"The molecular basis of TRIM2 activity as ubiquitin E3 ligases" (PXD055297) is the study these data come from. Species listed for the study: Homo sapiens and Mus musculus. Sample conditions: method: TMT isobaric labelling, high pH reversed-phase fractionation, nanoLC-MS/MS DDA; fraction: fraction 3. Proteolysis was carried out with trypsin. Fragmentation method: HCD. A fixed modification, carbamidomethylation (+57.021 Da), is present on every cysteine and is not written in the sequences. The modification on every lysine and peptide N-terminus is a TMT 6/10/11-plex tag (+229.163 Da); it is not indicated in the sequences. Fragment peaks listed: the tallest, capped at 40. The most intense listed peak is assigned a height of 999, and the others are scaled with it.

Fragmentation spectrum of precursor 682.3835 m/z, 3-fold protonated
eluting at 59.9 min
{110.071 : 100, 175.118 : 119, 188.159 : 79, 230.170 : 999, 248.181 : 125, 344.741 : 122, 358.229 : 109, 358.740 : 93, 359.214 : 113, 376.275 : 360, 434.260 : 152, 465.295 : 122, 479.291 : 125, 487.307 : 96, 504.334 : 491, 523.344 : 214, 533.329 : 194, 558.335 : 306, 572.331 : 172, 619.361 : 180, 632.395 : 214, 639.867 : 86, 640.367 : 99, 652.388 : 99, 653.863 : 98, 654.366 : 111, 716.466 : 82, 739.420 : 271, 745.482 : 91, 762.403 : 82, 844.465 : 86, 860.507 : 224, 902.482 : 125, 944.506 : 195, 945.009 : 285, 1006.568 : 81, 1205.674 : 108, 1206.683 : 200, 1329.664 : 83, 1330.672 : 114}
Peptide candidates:
- EKPGSWYSEFK, almost certain
Molecular formula: C88[13C]12H148N17[15N]3O25; Theoretical neutral mass: 2044.1238 Da; Explained intensity: 44%; Bonds covered: 8 of 10; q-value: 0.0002; From protein: Collagen alpha-1(XI) chain (Col11a1, Q61245); Protein positions: 1664-1674; Protein's organism: Mus musculus
Peak labels: 230.170: cleaved tag, 358.740: b2(2+), 359.214: b1, 376.275: y1, 479.291: b5(2+), 523.344: y2, 572.331: b6(2+), 652.388: y3, 653.863: b7(2+), 654.366: b7(2+) M+1, 716.466: b2, 739.420: y4, 902.482: y5, 1329.664: y9, 1330.672: y9 M+1